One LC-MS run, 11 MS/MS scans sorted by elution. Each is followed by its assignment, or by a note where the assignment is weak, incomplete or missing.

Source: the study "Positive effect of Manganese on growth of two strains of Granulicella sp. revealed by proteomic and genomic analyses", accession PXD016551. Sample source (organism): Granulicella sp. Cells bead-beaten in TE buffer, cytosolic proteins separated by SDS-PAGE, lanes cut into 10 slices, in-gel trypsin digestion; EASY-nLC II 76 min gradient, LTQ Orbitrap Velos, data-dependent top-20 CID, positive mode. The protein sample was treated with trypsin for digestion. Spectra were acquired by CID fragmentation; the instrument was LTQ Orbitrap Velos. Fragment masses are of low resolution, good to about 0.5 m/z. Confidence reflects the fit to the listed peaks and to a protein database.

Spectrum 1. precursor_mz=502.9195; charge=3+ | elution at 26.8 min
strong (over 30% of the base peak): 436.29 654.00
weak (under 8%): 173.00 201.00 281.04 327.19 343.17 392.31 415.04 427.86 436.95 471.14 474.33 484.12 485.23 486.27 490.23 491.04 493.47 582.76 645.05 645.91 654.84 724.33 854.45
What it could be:
  AEPSREIAYM[+15.9949]PAR (prob. 90%)
Bond coverage: 5 of 12
Ions assigned:
  654.00 y11(2+)
  436.29 y11(3+)
  201.00 b2
  343.17 y3
  427.86 b8(2+)
  582.76 b10(2+)
  173.00 a2
  490.23 y4
  724.33 y6
  854.45 b8

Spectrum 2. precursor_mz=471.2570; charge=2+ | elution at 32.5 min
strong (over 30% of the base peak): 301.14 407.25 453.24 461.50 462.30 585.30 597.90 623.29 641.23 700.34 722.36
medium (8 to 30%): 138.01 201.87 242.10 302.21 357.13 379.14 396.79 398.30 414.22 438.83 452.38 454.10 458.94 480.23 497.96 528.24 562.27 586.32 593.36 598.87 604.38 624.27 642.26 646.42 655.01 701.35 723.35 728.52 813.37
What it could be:
  GALDGGGLPGK (prob. 98%)
Bond coverage: 5 of 10
Ions assigned:
  301.14 y3
  641.23 b8
  407.25 y9(2+)
  462.30 parent-18(2+)
  700.34 y8
  585.30 y7
  623.29 b8-18
  357.13 b4
  642.26 b8 13C
  528.24 y6 or b7
  813.37 y9
  701.35 y8 13C
  414.22 y4
  586.32 y7 13C
  242.10 b3
  624.27 b8-18 13C

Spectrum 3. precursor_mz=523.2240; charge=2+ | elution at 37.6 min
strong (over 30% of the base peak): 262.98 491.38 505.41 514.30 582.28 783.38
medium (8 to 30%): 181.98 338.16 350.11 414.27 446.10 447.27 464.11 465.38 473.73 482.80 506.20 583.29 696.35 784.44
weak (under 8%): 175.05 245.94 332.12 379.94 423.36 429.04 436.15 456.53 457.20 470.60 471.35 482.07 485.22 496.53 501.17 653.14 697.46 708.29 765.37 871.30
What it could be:
  DM[+15.9949]SNPFYR (prob. 99%)
Bond coverage: 6 of 7
Ions assigned:
  582.28 y4
  514.30 parent-18(2+)
  783.38 y6
  262.98 b2
  696.35 y5
  464.11 b4
  446.10 b4-18
  784.44 y6 13C
  583.29 y4 13C
  338.16 y2
  447.27 b4-18 13C
  350.11 b3
  871.30 b7
  697.46 y5 13C
  765.37 y6-18
  175.05 y1
  485.22 y3
  708.29 b6
  332.12 b3-18
  436.15 a4

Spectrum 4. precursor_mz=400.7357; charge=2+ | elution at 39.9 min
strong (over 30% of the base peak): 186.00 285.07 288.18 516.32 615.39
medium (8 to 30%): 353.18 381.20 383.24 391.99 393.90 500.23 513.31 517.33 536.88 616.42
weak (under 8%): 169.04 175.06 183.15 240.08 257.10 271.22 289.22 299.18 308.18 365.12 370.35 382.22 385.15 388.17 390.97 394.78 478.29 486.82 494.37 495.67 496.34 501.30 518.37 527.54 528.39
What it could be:
  ANVLDLR (prob. 80%)
Ions assigned:
  516.32 y4
  615.39 y5
  288.18 y2
  285.07 b3
  186.00 b2
  381.20 b4-17
  391.99 parent-18(2+)
  517.33 y4 13C
  513.31 b5
  616.42 y5 13C
  385.15 y3-18
  175.06 y1
  257.10 a3
  308.18 y5(2+)
  271.22 y2-17
  169.04 b2-17

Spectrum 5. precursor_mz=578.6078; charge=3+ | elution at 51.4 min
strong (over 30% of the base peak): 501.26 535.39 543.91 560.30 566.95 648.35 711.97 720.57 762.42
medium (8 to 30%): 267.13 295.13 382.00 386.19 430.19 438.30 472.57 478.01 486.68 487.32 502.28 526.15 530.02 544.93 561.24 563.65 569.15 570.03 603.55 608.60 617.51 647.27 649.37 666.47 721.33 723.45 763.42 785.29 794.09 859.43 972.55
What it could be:
  FFSHQPDLNFDNPR (prob. 99%)
Bond coverage: 8 of 13
Ions assigned:
  720.57 y12(2+)
  501.26 y4
  543.91 b9(2+)
  648.35 y5
  762.42 y6
  617.51 b10(2+)
  763.42 y6 13C
  794.09 y13(2+)
  430.19 b7(2+)
  267.13 a2
  608.60 y10(2+) or b10-18(2+)
  486.68 b8(2+) or y8-18(2+)
  649.37 y5 13C
  386.19 y3
  647.27 b5
  859.43 b7
  502.28 y4 13C
  972.55 b8
  438.30 y7(2+)
  295.13 b2
  382.00 y6(2+) or b3

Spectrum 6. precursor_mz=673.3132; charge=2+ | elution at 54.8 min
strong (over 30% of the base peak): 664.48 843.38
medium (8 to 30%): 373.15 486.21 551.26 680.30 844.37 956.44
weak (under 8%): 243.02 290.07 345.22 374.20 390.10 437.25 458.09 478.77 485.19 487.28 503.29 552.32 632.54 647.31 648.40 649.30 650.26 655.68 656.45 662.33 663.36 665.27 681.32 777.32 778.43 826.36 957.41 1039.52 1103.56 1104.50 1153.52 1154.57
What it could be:
  QNFLYENFDR (prob. 99%)
Bond coverage: 6 of 9
Ions assigned:
  664.48 parent-18(2+)
  843.38 y6
  956.44 y7
  486.21 b4-17
  680.30 y5
  551.26 y4
  844.37 y6 13C
  373.15 b3-17
  649.30 b5-17
  1103.56 y8
  957.41 y7 13C
  662.33 y5-18
  390.10 b3
  1104.50 y8 13C
  681.32 y5 13C
  778.43 b6-17
  437.25 y3
  485.19 b4-18
  487.28 b4-17 13C
  650.26 b5-17 13C
  1153.52 b9-18
  503.29 b4
  777.32 b6-18
  374.20 b3-17 13C

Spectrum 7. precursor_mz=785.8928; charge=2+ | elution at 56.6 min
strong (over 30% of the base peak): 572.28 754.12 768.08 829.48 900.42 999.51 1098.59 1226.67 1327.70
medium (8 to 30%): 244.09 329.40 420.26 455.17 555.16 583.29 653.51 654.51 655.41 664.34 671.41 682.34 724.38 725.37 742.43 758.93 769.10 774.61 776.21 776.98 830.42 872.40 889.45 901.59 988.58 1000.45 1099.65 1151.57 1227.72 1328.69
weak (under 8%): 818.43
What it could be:
  NETQVVAFVYSADK (prob. 99%)
Bond coverage: 9 of 13
Ions assigned:
  900.42 y8
  999.51 y9
  829.48 y7
  1098.59 y10
  1226.67 y11
  1327.70 y12
  572.28 b5
  682.34 y6
  1000.45 y9 13C
  742.43 b7
  583.29 y5
  671.41 b6
  988.58 b9
  725.37 b7-17
  1151.57 b10
  830.42 y7 13C
  1099.65 y10 13C
  664.34 y6-18 or y12(2+)
  872.40 b8-17
  555.16 b5-17
  1328.69 y12 13C
  889.45 b8
  724.38 b7-18
  1227.72 y11 13C
  420.26 y4
  901.59 y8 13C
  455.17 b4-18
  244.09 b2

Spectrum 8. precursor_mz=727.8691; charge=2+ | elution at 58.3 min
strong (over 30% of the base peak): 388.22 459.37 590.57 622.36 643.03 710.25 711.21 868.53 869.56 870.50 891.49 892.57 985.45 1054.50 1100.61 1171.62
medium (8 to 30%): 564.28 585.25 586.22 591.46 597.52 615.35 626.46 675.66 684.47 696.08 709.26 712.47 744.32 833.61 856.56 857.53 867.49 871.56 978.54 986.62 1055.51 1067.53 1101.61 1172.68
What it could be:
  GIIADDFTYANVR (prob. 99%)
Bond coverage: 8 of 12
Ions assigned:
  643.03 y11(2+)
  622.36 y5
  1100.61 y9
  870.50 y7
  459.37 y4
  1171.62 y10
  985.45 y8
  388.22 y3
  1101.61 y9 13C
  871.56 y7 13C
  833.61 b8
  1172.68 y10 13C
  585.25 b6
  986.62 y8 13C
  978.54 b9-18
  1067.53 b10

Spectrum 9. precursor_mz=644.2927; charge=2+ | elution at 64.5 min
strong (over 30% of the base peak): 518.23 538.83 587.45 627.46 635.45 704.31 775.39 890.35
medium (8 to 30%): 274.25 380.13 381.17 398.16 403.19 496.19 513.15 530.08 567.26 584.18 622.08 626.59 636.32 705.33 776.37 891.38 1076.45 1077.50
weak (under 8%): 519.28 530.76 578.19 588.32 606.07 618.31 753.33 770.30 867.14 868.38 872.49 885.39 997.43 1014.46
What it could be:
  NPWDAWDEVR (prob. 99%)
Bond coverage: 8 of 9
Ions assigned:
  635.45 parent-18(2+)
  587.45 y9(2+)
  890.35 y7
  538.83 y8(2+)
  775.39 y6
  704.31 y5
  518.23 y4
  891.38 y7 13C
  1076.45 y8
  567.26 b5-17
  513.15 b4
  398.16 b3
  705.33 y5 13C
  403.19 y3
  1077.50 y8 13C
  776.37 y6 13C
  274.25 y2
  380.13 b3-18
  584.18 b5
  496.19 b4-17
  885.39 b7
  872.49 y7-18
  770.30 b6
  1014.46 b8
  997.43 b8-17
  753.33 b6-17
  519.28 y4 13C
  578.19 y9-18(2+)
  868.38 b7-17

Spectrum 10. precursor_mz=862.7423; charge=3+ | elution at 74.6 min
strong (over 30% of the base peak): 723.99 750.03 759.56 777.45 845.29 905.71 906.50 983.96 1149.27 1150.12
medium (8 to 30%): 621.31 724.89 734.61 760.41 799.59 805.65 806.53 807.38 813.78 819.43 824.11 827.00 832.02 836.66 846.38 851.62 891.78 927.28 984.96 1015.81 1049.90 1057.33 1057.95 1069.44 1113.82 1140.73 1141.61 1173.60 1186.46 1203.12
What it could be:
  EGGSLIGYYEAPDGENEALFIADR (prob. 90%)
Bond coverage: 12 of 23
Ions assigned:
  905.71 y16(2+)
  723.99 y13(2+)
  759.56 y14(2+)
  777.45 b8
  1149.27 b22(2+)
  1057.33 b20(2+)
  824.11 y15(2+)
  927.28 b18(2+)
  734.61 y6
  621.31 y5
  1113.82 b21(2+)
  1069.44 b10
  1015.81 y18(2+)
  805.65 y7
  827.00 b16(2+)
  891.78 b17(2+)

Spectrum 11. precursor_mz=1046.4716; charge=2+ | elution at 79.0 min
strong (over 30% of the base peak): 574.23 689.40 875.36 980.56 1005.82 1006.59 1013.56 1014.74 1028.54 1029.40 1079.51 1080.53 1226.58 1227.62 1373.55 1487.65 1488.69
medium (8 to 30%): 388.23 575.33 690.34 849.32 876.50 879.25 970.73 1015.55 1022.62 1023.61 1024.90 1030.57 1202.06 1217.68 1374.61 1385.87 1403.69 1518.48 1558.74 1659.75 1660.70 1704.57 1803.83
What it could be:
  FGIDTANM[+15.9949]FGFWDWVGGR (prob. 99%)
Bond coverage: 12 of 17
Ions assigned:
  875.36 y7
  1079.51 y9
  1226.58 y10
  1080.53 y9 13C
  1227.62 y10 13C
  689.40 y6
  1487.65 y12
  574.23 y5
  1373.55 y11
  1013.56 b9
  876.50 y7 13C
  1518.48 b13
  849.32 b8-17
  1558.74 y13
  1374.61 y11 13C
  1659.75 y14
  1660.70 y14 13C
  690.34 y6 13C
  1022.62 y8
  575.33 y5 13C
  1403.69 b12
  1217.68 b11
  388.23 y4
  1803.83 b15
  1704.57 b14